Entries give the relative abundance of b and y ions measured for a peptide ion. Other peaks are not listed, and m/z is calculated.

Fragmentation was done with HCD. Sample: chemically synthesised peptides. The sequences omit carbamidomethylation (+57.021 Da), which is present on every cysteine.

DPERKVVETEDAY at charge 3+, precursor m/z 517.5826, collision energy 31
182.08 100 y1
213.09 8 b2
253.12 7 y2
342.13 4 b3
412.73 3 b7++
477.26 7 b8++
498.23 4 b4
527.78 9 b9++
592.30 34 b10++
605.31 3 y10++
626.33 3 b5
649.81 42 b11++
685.33 11 b12++
718.36 3 y12++
725.39 4 b6
824.46 5 b7
953.51 3 b8

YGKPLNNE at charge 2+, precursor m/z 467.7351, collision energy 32
148.06 83 y1
221.09 35 b2
262.10 46 y2
337.19 8 b6++
349.19 32 b3
376.15 17 y3
394.21 9 b7++
559.32 47 b5
586.28 100 y5
673.37 54 b6
714.38 26 y6
771.40 95 y7
787.41 10 b7

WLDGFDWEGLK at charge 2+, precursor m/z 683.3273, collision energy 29
147.11 5 y1
300.17 13 b2
317.22 11 y3
415.20 3 b3
446.26 6 y4
632.34 11 y5
747.37 10 y6
894.44 6 y7
920.39 3 b7
951.46 24 y8
1066.48 100 y9
1179.57 26 y10
1219.54 1 b10

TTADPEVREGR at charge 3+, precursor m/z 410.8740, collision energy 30
203.10 4 b2
232.14 4 y2
308.68 13 y5++
421.73 100 y7++
479.24 6 y8++
514.76 18 y9++
565.28 8 y10++

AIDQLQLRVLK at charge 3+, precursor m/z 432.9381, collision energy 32
147.11 55 y1
185.13 40 b2
260.20 21 y2
300.16 4 b3
314.73 3 y5++
359.27 8 y3
378.76 8 y6++
428.21 1 b4
435.30 26 y7++
499.33 24 y8++
515.37 26 y4
556.84 93 y9++
613.39 10 y10++
628.45 62 y5
756.51 100 y6
869.59 91 y7
997.65 2 y8
1112.68 3 y9

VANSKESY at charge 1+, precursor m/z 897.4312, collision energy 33
171.11 29 b2
182.08 3 y1
285.16 48 b3
372.19 48 b4
500.28 33 b5
526.25 42 y4
613.28 25 y5
629.33 100 b6
716.36 40 b7
727.33 17 y6
798.36 13 y7

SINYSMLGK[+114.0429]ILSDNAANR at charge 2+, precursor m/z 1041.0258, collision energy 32
175.12 11 y1
201.12 13 b2
289.16 8 y2
315.17 35 b3
360.20 8 y3
431.24 7 y4
478.23 6 b4
545.28 37 y5
565.26 5 b5
660.31 15 y6
693.38 4 y12++
747.34 45 y7
809.39 4 b7
860.42 65 y8
861.43 24 b15++
883.95 4 y15++
973.51 49 y9
1108.55 5 b9
1215.64 17 y10
1272.67 100 y11
1385.75 41 y12
1516.79 18 y13
1603.82 19 y14

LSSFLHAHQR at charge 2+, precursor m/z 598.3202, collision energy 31
175.12 32 y1
201.12 8 b2
303.18 7 y2
324.67 25 y5++
381.21 6 y6++
435.22 9 b4
440.24 31 y3
454.75 11 y7++
498.26 56 y8++
511.27 58 y4
541.78 59 y9++
648.33 100 y5
685.37 11 b6
761.42 28 y6
908.48 9 y7
1082.55 8 y9

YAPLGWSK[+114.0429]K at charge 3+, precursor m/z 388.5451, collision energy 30
147.11 15 y1
235.11 52 b2
331.68 4 y4++
332.16 4 b3
360.20 2 y5++
389.25 94 y2
416.74 2 y6++
445.24 1 b4
465.26 31 y7++
476.28 69 y3
500.78 2 y8++
502.27 4 b5
662.36 61 y4
719.38 100 y5
832.47 44 y6

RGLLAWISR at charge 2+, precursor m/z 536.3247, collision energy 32
175.12 100 y1
262.15 10 y2
375.24 7 y3
511.34 30 b5
561.31 11 y4
632.35 28 y5
697.41 69 b6
745.44 34 y6
810.50 36 b7
897.53 37 b8
915.54 60 y8

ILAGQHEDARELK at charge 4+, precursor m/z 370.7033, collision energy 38
147.11 59 y1
227.18 10 b2
260.20 27 y2
308.69 46 y5++
333.17 2 y8+++
375.20 10 b7++
389.24 3 y3
499.26 63 y8++
545.34 10 y4
591.80 10 y10++
616.38 100 y5
627.32 9 y11++
731.40 63 y6
860.45 86 y7
997.51 38 y8